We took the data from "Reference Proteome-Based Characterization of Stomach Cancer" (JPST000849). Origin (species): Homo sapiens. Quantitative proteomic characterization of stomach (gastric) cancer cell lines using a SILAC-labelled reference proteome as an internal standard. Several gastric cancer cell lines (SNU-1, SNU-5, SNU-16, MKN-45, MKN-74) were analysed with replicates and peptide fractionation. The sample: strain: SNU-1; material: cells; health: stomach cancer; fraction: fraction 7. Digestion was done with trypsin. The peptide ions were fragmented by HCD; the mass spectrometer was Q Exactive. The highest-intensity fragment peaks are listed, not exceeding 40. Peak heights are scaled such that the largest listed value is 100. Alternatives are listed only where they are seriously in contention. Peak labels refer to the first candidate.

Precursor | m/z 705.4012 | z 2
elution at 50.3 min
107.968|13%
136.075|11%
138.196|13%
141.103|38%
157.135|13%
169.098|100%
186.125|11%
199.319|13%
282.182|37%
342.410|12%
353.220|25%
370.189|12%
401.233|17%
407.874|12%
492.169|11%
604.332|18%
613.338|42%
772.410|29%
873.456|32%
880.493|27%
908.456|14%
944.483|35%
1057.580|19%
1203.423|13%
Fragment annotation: 401.233 y3 +VM(+15.99)K(+8.01), 772.410 y7, 873.456 y8 +T, 944.483 y9 +A, 1057.580 y10 +L, 613.338 y12 2+ +PA, 282.182 b3 +LAP, 353.220 b4 +A, 880.493 y9-CH4SO, 604.332 y12-H2O 2+, 157.135 a2, 141.103 internal AP-CO, 169.098 internal AP
Top hit: LAPALATGNTVVM(+15.99)K(+8.01) [99%]
Elemental formula: C55[13C]6H108N14[15N]2O19S | Calculated monoisotopic mass: 1408.7839 Da | Explained intensity: 76% | Backbone bonds with an ion: 7 of 13 | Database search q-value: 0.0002 | Stretches of unproven order: L1-A2, G8-V11, V12-K14